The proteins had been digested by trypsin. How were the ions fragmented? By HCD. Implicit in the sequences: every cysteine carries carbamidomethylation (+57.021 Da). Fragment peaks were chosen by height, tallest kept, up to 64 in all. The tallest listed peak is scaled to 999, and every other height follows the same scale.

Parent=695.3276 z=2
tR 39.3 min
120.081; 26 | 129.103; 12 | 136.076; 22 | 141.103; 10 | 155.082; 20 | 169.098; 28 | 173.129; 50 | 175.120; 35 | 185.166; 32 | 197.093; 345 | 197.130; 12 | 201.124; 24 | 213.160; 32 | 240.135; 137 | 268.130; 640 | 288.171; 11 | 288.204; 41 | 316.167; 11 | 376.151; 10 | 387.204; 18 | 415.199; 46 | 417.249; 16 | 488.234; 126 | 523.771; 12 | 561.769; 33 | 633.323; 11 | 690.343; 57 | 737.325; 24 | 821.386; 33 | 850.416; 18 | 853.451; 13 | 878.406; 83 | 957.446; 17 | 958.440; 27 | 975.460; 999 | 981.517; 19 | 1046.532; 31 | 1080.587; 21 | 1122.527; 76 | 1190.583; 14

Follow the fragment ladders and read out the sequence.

The precursor appears at m/z 695.3276 with charge 2+; its neutral mass is 1388.641 Da.

y series, C-terminal end first, starting from the mass of water plus a proton (19.018):
y1 175.120: +156.102 = R
y2 288.204: +113.084 = L/I
y3 417.249: +129.045 = E
y5 633.323: +216.074 = a gap, perhaps D + T, or E + S
y6 690.343: +57.020 = G
y7 821.386: +131.043 = M
y8 878.406: +57.020 = G
y9 975.460: +97.054 = P
y10 1122.527: +147.067 = F
How far from the last y ion to MH+? 267.12 = an unassigned stretch

Series: b; read from: N-terminus; start: a proton (1.007):
b 197.093: +196.086 = an unassigned stretch
b 268.130: +71.037 = A
b 415.199: +147.069 = F

Sequence with mass gaps: (196.086 Da)AFPGMG(216.074 Da)ELR. Any L could be I.

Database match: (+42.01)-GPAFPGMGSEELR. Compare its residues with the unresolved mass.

196.086 Da is (+42.01)-GP, whose residues add up to 196.085.
216.074 Da is SE, whose residues add up to 216.075.
Calculated mass 1388.639 Da; observed 1388.641 Da.

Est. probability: 0.99
Interpreted peaks: 175.120 is y1 | 288.204 is y2 | 417.249 is y3 | 633.323 is y5 | 690.343 is y6 | 821.386 is y7 | 878.406 is y8 | 975.460 is y9 | 488.234 is y9 2+ | 1122.527 is y10 | 561.769 is y10 2+ | 197.093 is b2 | 268.130 is b3 | 415.199 is b4 | 957.446 is y9-H2O | 958.440 is y9-NH3 | 169.098 is a2 | 240.135 is a3 | 387.204 is a4 | 155.082 is int(PG) | 316.167 is int(PAF) | 120.081 is imm F